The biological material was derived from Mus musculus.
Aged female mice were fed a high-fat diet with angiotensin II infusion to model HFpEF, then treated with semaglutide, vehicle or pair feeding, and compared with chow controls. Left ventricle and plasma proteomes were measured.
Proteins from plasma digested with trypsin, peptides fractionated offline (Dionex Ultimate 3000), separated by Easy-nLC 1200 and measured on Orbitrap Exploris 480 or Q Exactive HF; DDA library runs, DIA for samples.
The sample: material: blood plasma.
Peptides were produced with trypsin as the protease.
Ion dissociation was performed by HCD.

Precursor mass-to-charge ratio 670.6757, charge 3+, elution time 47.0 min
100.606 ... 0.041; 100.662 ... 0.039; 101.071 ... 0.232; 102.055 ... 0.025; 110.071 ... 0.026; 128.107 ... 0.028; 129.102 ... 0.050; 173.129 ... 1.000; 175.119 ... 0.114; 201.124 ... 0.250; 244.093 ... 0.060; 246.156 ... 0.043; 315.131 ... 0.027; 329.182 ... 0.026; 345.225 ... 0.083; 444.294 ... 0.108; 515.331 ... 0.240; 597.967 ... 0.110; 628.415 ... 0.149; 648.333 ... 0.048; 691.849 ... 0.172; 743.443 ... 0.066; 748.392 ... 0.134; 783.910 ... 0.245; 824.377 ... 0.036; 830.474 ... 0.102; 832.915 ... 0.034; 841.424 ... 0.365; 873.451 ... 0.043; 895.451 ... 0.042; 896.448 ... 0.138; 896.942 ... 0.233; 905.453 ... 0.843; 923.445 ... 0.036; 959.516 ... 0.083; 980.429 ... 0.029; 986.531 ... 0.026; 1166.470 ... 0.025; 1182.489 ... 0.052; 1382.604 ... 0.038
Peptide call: not identified
Observed mass: 2009.005 Da